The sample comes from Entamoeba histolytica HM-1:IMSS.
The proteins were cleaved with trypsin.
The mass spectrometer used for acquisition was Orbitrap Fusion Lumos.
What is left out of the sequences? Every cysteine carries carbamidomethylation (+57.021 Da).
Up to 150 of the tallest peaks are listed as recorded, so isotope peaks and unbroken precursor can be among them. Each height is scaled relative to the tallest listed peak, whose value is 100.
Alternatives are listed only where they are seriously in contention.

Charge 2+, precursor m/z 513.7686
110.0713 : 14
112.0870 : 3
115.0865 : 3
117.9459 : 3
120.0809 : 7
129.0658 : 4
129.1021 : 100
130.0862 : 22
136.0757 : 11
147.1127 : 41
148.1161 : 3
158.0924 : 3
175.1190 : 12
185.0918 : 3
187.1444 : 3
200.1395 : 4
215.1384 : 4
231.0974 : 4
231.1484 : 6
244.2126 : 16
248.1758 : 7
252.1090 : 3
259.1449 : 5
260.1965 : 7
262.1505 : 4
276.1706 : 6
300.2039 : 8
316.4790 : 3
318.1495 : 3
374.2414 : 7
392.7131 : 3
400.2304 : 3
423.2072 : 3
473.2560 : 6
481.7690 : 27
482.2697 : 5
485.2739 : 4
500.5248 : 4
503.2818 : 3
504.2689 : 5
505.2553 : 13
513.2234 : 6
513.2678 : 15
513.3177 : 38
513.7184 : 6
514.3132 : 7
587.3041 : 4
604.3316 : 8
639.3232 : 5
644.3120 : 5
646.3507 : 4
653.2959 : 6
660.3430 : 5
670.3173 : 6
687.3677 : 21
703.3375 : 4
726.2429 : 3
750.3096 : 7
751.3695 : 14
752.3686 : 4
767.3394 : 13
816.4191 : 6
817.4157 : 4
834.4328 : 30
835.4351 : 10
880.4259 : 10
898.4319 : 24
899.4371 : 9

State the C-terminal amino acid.
Lysine, i.e. K.

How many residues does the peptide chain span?
Residue count: 8.

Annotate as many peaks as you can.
{"147.1127": "y_1+ +K", "260.1965": "y_2+ +L", "374.2414": "y_3+ +N", "503.2818": "y_4+ +E", "604.3316": "y_5+ +T", "751.3695": "y_6+ +M[Oxidation]", "898.4319": "y_7+ +F", "276.1706": "b_2+ +KF", "423.2072": "b_3+ +M[Oxidation]", "653.2959": "b_5+ +TE", "767.3394": "b_6+ +N", "880.4259": "b_7+ +L", "129.1021": "y_1-H2O+", "130.0862": "y_1-NH3+", "485.2739": "y_4-H2O+", "587.3041": "y_5-NH3+", "687.3677": "y_6-CH4SO+", "834.4328": "y_7-CH4SO+", "259.1449": "b_2-NH3+", "318.1495": "b_5-H2O++", "703.3375": "b_6-CH4SO+", "750.3096": "b_6-NH3+", "248.1758": "a_2+", "481.7690": "precursor-CH4SO++", "505.2553": "precursor-NH3++", "120.0809": "imm F", "148.1161": "y_1+ M+1", "482.2697": "precursor-CH4SO++ M+1", "752.3686": "y_6+ M+1", "835.4351": "y_7-CH4SO+ M+1", "899.4371": "y_7+ M+1"}

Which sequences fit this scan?
  KFM[Oxidation]TENLK (0.99)